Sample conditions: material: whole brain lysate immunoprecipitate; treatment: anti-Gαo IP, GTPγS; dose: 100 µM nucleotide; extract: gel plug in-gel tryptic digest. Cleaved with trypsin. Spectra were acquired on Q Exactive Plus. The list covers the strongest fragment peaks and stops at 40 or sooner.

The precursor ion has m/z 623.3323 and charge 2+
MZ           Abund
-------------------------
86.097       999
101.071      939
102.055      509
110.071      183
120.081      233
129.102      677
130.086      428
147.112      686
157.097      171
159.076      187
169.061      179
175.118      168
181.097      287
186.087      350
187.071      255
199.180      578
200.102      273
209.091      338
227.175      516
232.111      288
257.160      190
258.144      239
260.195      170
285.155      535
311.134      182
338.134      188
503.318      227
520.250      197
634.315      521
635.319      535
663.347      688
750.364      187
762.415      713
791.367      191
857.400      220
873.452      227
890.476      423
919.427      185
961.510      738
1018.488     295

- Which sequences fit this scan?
  VGQAQVC[+57.0215]GSVLK (99%)

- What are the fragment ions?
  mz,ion
86.097,L/I immonium
101.071,Q immonium
961.510,y9
762.415,y7
663.347,y6
147.112,y1
129.102,a2
285.155,b3
130.086,y1-NH3
890.476,y8
186.087,internal-GQ
200.102,internal-QA
873.452,y8-NH3
503.318,y5
257.160,a3
157.097,b2
260.195,y2

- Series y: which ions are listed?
  y1, y2, y5, y6, y7, y8 and y9.

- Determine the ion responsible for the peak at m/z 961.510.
  That peak, m/z 961.510, is y9: the last 9 residues (AQVCGSVLK), charge 1+.